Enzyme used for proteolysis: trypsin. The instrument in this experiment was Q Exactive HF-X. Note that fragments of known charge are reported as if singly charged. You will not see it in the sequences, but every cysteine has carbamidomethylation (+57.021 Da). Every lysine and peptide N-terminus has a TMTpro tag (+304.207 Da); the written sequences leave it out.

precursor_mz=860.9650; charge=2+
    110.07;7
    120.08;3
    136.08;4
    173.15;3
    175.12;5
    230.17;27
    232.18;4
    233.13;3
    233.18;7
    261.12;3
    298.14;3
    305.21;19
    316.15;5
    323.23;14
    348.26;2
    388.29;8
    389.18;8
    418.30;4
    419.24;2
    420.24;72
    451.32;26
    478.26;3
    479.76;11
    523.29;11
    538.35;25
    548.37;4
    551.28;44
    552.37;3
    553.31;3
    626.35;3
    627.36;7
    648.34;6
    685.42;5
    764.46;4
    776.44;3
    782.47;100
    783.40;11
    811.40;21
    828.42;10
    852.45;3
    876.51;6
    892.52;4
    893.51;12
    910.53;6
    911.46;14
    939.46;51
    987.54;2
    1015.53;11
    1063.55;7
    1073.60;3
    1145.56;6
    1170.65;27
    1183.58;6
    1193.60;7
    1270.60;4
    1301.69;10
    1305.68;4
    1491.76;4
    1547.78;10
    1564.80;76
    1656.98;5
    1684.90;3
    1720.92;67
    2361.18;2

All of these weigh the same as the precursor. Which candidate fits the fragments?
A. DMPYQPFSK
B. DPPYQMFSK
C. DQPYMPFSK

A (DMPYQPFSK). The number of matched b and y ions is 15 for A, 7 for B and 9 for C.

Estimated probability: 99%
Peak assignments:
y1	451.32
y2	538.35
y3	685.42
y4	782.47
y5	910.53
y6	1073.60
y7	1170.65
y8	1301.69
b1	420.24
b2	551.28
b3	648.34
b4	811.40
b5	939.46
b7	1183.58
b8	1270.60
y4-H2O	764.46
y5-H2O	892.52
y5-NH3	893.51
a2	523.29
a4	783.40
a5	911.46
precursor-NH3(2+)	852.45
precursor	1720.92
PY-CO internal	233.13
PY internal	261.12
PYQ internal	389.18
immonium F	120.08
immonium Y	136.08
whole tag	305.21